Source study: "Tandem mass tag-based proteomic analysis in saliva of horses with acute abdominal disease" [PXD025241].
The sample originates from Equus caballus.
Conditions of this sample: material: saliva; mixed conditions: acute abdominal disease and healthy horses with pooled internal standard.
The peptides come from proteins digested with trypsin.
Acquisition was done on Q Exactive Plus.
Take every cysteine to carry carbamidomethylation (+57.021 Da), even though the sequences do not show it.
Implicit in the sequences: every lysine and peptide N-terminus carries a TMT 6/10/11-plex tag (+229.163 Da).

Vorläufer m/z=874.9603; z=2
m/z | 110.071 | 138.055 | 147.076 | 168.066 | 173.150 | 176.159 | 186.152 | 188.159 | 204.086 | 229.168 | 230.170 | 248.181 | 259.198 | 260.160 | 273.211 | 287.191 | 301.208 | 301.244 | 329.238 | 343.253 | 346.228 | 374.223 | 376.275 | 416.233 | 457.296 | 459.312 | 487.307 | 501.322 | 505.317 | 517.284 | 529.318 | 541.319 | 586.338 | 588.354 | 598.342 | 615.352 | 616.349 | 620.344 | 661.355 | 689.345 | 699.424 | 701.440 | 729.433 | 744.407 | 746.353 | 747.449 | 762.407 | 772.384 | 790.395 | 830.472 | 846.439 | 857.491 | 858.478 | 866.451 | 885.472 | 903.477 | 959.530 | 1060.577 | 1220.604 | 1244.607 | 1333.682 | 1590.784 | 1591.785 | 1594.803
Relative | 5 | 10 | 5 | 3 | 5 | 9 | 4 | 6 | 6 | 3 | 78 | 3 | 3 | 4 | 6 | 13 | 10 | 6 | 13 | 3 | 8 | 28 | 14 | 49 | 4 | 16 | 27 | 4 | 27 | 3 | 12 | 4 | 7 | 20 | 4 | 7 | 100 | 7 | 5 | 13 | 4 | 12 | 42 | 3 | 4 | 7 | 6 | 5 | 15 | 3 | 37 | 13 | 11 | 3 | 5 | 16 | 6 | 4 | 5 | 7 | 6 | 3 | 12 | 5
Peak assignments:
- y1, 376.28
- y2, 505.32
- y3, 620.34
- y5, 846.44
- y6, 959.53
- y7, 1060.58
- y8, 1220.60
- y9, 1333.68
- b1, 301.21
- b2, 416.23
- b3, 529.32
- b4, 689.35
- b5, 790.40
- b6, 903.48
- b9, 1244.61
- y2-H2O, 487.31
- b5-H2O, 772.38
- b6-H2O, 885.47
- a1, 273.21
- a3, 501.32
- a4, 661.36
- p-NH3²⁺, 866.45
- whole tag, 230.17
Potential peptides:
1. ADICTLPEDEK [0.99]
Chemical formula: C69[13C]8H127N15[15N]2O26S
Calculated monoisotopic mass: 1747.9068 Da
Share of listed intensity explained: 46%
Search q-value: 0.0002
Source protein: Albumin (ALB, P35747)
Protein positions: 534-544
Peptide ends: one end was not made by the enzyme
Order taken from the database: P7-E8